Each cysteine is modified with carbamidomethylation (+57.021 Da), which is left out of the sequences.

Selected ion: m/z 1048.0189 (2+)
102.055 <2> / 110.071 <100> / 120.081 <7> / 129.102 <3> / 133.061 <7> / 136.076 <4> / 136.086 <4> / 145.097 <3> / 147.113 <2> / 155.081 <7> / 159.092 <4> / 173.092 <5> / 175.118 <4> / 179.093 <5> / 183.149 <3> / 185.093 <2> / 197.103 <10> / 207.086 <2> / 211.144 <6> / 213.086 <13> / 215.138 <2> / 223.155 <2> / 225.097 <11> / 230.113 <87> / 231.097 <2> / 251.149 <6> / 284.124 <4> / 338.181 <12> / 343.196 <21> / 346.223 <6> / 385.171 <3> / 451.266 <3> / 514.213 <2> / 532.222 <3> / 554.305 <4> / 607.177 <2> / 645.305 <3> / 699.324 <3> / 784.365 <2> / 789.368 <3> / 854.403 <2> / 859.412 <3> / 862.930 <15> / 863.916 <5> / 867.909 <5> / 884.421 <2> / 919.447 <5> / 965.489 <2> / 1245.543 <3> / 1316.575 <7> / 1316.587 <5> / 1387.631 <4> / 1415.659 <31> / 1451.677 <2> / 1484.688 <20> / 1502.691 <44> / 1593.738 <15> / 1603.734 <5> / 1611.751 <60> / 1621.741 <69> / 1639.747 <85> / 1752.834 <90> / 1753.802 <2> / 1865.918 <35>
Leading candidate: ATETELAEERDAVSHLLPN
Assignment confidence: 99%
Close rivals: none close
Mods: none
Precursor error: +0.2 ppm
Explained intensity: 86%
Backbone bonds with an ion: 11 of 18
Precursor neutral mass: 2094.023 Da
Residues the ladder does not order: A1-T2, E3-E5, A7-D11
Assignments: 102.06 E immonium | 110.07 H immonium | 133.06 y1 | 145.10 a2 | 155.08 b2-H2O | 173.09 b2 | 183.15 int(LP-CO) | 197.10 int(SH-CO) | 207.09 int(SH-H2O) | 211.14 int(LP) | 213.09 y2-NH3 | 223.16 int(HL-CO) | 225.10 int(SH) | 230.11 y2 | 231.10 int(TE) | 251.15 int(HL) | 284.12 b3-H2O | 338.18 int(SHL) | 343.20 y3 | 385.17 b4-H2O | 451.27 int(SHLL) | 514.21 b5-H2O | 532.22 b5 | 645.31 b6 | 699.32 b13-H2O²⁺ | 867.91 b16-H2O²⁺ | 1245.54 b11 | 1316.59 b12 | 1415.66 b13 | 1484.69 b14-H2O | 1502.69 b14 | 1611.75 a15 | 1621.74 b15-H2O | 1639.75 b15 | 1752.83 b16 | 1865.92 b17

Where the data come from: Digestion was done with trypsin. Acquired on Q Exactive. Fragments with a clear isotope pattern were recalculated as singly charged ions.